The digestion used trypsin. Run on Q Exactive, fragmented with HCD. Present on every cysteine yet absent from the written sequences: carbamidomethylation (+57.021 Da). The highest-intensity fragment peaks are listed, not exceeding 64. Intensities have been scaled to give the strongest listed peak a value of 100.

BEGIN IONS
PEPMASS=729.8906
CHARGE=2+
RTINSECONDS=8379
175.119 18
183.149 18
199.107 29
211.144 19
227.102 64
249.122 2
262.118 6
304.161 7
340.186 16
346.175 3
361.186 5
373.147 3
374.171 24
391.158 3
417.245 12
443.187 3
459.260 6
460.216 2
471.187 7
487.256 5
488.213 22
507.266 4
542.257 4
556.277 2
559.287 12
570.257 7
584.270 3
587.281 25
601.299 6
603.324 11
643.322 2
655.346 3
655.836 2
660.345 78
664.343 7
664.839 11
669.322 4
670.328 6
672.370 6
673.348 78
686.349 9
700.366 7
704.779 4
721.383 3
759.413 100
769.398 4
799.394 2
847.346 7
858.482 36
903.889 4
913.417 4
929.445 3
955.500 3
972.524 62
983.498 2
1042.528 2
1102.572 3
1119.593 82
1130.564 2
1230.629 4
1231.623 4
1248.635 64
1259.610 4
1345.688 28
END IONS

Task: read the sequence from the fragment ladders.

The 2+ precursor at m/z 729.8906 corresponds to a neutral mass of 1457.767 Da.

With water plus a proton (19.018) as the starting point, the y ladder from the C-terminus reads:
y1 175.119: +156.101 = R
y2 304.161: +129.042 = E
y3 417.245: +113.084 = L/I
y4 603.324: +186.079 = W
y5 660.345: +57.021 = G
y6 759.413: +99.068 = V
y7 858.482: +99.069 = V
y8 972.524: +114.042 = N
y9 1119.593: +147.069 = F
y10 1248.635: +129.042 = E
y11 1345.688: +97.053 = P
Subtracting the last y ion from MH+: 113.09 = L/I

b ladder, starting at 1.007 for a proton, read from the N-terminus:
b2 211.144: +210.137 = maybe L/I + P; order not shown
b3 340.186: +129.042 = E
b4 487.256: +147.070 = F
b5 601.299: +114.043 = N
b6 700.366: +99.067 = V
b? 1042.528: +342.162 = maybe R + W; order not shown
How far from the last b ion to MH+ minus water? 398.24 = a gap that this step does not resolve

Match = IPEFNVVGWLER, mass (calc.) = 1457.767 Da. The mass differences alone cannot distinguish L from I.

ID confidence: 0.99
Peak identities:
- 759.413: y6
- 1119.593: y9
- 660.345: y5
- 673.348: y11^2+
- 1248.635: y10
- 227.102: internal-PE
- 972.524: y8
- 858.482: y7
- 199.107: internal-PE-CO
- 1345.688: y11
- 587.281: internal-PEFNV
- 374.171: internal-PEF
- 488.213: internal-PEFN
- 211.144: b2
- 183.149: a2
- 175.119: y1
- 340.186: b3
- 417.245: y3
- 664.839: y11-NH3^2+
- 603.324: y4
- 686.349: internal-PEFNVV
- 664.343: y11-H2O^2+
- 700.366: b6
- 304.161: y2
- 459.260: a4
- 672.370: a6
- 262.118: internal-FN
- 601.299: b5
- 361.186: internal-FNV
- 487.256: b4
- 1231.623: y10-H2O 13C
- 1230.629: y10-H2O
- 1102.572: y9-NH3
- 584.270: b5-NH3
- 391.158: internal-EFN
- 721.383: parent-NH3^2+
- 955.500: y8-NH3
- 373.147: internal-EFN-H2O
- 1042.528: b9
- 643.322: y5-NH3